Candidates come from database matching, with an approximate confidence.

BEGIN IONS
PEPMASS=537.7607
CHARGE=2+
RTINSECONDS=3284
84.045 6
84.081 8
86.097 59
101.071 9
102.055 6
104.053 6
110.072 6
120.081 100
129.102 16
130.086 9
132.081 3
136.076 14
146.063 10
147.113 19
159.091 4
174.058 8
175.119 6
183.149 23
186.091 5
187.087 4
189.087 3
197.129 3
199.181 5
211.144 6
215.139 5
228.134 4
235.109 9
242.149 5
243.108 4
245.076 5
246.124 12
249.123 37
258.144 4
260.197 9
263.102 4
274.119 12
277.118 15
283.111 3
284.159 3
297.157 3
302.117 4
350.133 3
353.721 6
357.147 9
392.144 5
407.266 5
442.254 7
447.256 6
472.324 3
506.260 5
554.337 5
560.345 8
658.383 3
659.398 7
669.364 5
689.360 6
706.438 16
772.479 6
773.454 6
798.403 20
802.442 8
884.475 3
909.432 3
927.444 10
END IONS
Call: FEEDFFLK - very strong
Modified residues: none
Formula: C53H71N9O15
Calculated mass: 1073.5070 Da
Share of listed intensity explained: 56%
Bond coverage: 7 of 7
Protein match: Luciferin 4-monooxygenase (PSYICH_LOCUS13483, A0A9P0D2T8)
Taxon: Psylliodes chrysocephalus
Peak assignments: 84.045 (Imm-E-H2O), 84.081 (Imm-K-NH3), 86.097 (Imm-L/I), 102.055 (Imm-E), 120.081 (Imm-F), 129.102 (y(1)-H2O+), 130.086 (y(1)-NH3+), 147.113 (y(1)+), 235.109 (internal-DF-CO), 245.076 (internal-ED), 249.123 (a(2)+), 260.197 (y(2)+), 263.102 (internal-DF), 277.118 (b(2)+), 392.144 (internal-EDF), 407.266 (y(3)+), 554.337 (y(4)+), 669.364 (y(5)+), 798.403 (y(6)+), 909.432 (y(7)-H2O+), 927.444 (y(7)+)

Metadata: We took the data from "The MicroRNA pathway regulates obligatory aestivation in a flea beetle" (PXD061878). Sample species: Psylliodes chrysocephalus. Experimental condition: material: whole body, adult females (pool of 4). Protease used: trypsin. Which instrument and fragmentation? Q Exactive and HCD.